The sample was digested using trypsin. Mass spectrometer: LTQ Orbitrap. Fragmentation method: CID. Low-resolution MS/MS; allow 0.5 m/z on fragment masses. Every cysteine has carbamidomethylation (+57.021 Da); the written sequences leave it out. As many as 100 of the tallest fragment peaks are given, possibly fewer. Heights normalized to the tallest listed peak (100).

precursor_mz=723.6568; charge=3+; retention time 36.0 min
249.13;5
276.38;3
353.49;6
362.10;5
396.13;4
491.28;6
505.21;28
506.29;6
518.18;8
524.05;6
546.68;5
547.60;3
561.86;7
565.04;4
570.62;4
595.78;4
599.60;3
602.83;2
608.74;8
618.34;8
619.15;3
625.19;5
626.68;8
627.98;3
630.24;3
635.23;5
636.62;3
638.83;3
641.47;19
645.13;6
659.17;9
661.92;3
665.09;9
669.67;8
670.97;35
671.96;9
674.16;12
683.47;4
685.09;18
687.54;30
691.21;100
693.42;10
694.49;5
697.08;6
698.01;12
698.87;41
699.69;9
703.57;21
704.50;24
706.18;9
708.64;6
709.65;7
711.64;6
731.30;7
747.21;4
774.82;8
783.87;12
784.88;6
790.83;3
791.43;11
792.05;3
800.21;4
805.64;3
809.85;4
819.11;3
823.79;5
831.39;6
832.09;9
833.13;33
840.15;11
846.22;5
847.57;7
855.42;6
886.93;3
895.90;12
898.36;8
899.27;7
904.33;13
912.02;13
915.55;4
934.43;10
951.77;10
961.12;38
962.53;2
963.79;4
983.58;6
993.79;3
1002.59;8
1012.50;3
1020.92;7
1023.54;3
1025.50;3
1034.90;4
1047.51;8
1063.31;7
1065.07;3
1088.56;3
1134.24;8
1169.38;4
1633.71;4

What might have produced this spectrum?
- TFLEGKEELSHS(ph)PEPCTK, 0.99

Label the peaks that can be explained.
ion	m/z
prec-H3PO4³⁺	691.21
y16²⁺	961.12
b12-H3PO4²⁺	670.97
b14²⁺	833.13
y4	505.21
y16-H3PO4²⁺	912.02
y15²⁺	904.33
b14-H3PO4²⁺	783.87
y14²⁺	840.15
b8	934.43
y8²⁺	518.18
y7	898.36
y10²⁺	618.34
b9	1047.51
y6	731.30
y9²⁺	561.86
y15-H3PO4²⁺	855.42
b4	491.28
y4 isotope	506.29
b2	249.13
b3	362.10
y14-H3PO4²⁺	790.83

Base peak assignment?
That's prec-H3PO4³⁺ at m/z 691.21, in other words the whole peptide after loss of phosphoric acid.